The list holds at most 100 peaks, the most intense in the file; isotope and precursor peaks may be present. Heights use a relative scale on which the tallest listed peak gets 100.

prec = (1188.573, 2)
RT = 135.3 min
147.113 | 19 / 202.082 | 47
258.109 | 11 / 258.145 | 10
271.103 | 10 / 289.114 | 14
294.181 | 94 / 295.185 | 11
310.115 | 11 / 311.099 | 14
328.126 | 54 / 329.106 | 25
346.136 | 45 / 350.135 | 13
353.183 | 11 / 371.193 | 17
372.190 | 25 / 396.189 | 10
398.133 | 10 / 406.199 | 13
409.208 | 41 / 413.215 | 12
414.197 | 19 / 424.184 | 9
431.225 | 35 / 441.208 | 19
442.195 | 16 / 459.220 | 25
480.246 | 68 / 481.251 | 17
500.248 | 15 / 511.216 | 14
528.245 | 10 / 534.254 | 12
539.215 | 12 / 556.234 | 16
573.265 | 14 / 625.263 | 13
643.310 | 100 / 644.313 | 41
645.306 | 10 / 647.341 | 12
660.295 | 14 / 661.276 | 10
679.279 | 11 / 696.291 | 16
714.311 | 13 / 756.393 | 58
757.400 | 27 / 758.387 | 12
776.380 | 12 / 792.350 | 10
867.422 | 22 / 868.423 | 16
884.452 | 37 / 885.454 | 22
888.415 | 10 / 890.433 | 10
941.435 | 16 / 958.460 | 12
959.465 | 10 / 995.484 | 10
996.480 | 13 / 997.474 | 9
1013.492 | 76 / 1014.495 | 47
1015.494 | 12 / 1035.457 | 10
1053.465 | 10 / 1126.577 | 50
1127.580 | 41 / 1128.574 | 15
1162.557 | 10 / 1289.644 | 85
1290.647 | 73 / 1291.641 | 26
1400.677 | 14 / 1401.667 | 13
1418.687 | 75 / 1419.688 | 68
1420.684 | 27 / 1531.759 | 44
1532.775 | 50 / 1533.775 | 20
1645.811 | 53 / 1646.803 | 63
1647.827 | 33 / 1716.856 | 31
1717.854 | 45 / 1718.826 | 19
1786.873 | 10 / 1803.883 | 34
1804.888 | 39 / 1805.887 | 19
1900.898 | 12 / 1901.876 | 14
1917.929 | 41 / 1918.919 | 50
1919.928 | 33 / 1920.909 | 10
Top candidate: SNSGINSANLEYIEQLYADFK - almost certain
Modified residues: none
Theoretical neutral mass: 2375.1281 Da
Intensity explained: 84%
Bond coverage: 19 of 20
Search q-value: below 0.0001
Protein match: oxoglutarate dehydrogenase (succinyl-transferring) (B9G79_05650, A0A1Z3N6K0)
Protein positions: 2-22
Precursor neutral mass: 2375.131 Da
Order not fixed by the main ion series: S1-N2
Peak identities:
| m/z | ion |
|---|---|
| 147.113 | y1 +K |
| 294.181 | y2 +F |
| 409.208 | y3 +D |
| 480.246 | y4 +A |
| 643.310 | y5 +Y |
| 756.393 | y6 +L |
| 884.452 | y7 +Q |
| 1013.492 | y8 +E |
| 1126.577 | y9 +I |
| 1289.644 | y10 +Y |
| 1418.687 | y11 +E |
| 1531.759 | y12 +L |
| 1645.811 | y13 +N |
| 1716.856 | y14 +A |
| 1803.883 | y15 +S |
| 1917.929 | y16 +N |
| 202.082 | b2 +SN |
| 289.114 | b3 +S |
| 346.136 | b4 +G |
| 459.220 | b5 +I |
| 573.265 | b6 +N |
| 660.295 | b7 +S |
| 958.460 | b10 +ANL |
| 867.422 | y7-NH3 |
| 995.484 | y8-H2O |
| 1400.677 | y11-H2O |
| 1900.898 | y16-NH3 |
| 271.103 | b3-H2O |
| 328.126 | b4-H2O |
| 329.106 | b4-NH3 |
| 441.208 | b5-H2O |
| 442.195 | b5-NH3 |
| 556.234 | b6-NH3 |
| 714.311 | b8-NH3 |
| 941.435 | b10-NH3 |
| 431.225 | a5 |
| 258.109 | int(EQ) |
| 258.145 | int(SGI) |
| 350.135 | int(YAD) |
| 353.183 | int(IEQ-H2O) |
| 371.193 | int(IEQ) |
| 372.190 | int(NSGI) |
| 406.199 | int(LEY) |
| 534.254 | int(YIEQ) |
| 295.185 | y2 isotope |
| 481.251 | y4 isotope |
| 644.313 | y5 isotope |
| 757.400 | y6 isotope |
| 868.423 | y7-NH3 isotope |
| 885.454 | y7 isotope |
| 959.465 | b10 isotope |
| 1014.495 | y8 isotope |
| 1015.494 | y8 2nd isotope |
| 1127.580 | y9 isotope |
| 1128.574 | y9 2nd isotope |
| 1290.647 | y10 isotope |
| 1291.641 | y10 2nd isotope |
| 1419.688 | y11 isotope |
| 1420.684 | y11 2nd isotope |
| 1532.775 | y12 isotope |
| 1533.775 | y12 2nd isotope |
| 1646.803 | y13 isotope |
| 1717.854 | y14 isotope |
| 1804.888 | y15 isotope |
| 1805.887 | y15 2nd isotope |
| 1918.919 | y16 isotope |
| 1919.928 | y16 2nd isotope |

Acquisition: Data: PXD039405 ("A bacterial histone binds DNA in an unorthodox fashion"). Proteins were proteolysed with trypsin. Fragmentation method: HCD.